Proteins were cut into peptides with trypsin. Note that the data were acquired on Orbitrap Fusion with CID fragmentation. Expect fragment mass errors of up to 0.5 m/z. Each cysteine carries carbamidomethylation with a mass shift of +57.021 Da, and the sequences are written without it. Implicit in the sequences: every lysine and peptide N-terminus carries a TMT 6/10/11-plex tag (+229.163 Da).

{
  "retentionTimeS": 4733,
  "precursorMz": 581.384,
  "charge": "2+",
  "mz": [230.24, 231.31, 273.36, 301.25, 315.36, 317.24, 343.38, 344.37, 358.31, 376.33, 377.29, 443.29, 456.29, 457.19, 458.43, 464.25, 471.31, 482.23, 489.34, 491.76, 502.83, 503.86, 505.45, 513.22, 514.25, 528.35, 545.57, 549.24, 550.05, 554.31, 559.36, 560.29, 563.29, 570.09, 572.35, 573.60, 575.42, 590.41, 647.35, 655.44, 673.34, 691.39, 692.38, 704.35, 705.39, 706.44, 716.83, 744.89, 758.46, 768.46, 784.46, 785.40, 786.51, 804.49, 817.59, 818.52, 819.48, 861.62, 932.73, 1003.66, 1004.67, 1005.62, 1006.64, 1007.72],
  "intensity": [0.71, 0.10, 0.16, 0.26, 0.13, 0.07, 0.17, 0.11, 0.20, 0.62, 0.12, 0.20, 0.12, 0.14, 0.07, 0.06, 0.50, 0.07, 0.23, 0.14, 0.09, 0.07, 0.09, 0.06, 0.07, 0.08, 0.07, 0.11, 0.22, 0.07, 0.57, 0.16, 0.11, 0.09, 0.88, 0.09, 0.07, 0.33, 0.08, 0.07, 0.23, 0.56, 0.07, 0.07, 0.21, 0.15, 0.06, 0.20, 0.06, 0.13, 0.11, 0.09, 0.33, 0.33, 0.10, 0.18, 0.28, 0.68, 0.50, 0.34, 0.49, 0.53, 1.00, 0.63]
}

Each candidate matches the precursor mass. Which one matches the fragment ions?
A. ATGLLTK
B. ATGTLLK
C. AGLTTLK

Select C (AGLTTLK). Matching the b and y ions to the spectrum gives 6 for A, 7 for B and 12 for C.

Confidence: high
Ion assignments: y1 = 376.33; y2 = 489.34; y3 = 590.41; y4 = 691.39; y5 = 804.49; y6 = 861.62; b1 = 301.25; b3 = 471.31; b5 = 673.34; b6 = 786.51; b4-H2O = 554.31; b5-H2O = 655.44; b6-H2O = 768.46; a1 = 273.36; a3 = 443.29; a6 = 758.46; b2 or y1-H2O = 358.31; y1 iso1 = 377.29; y4 iso1 = 692.38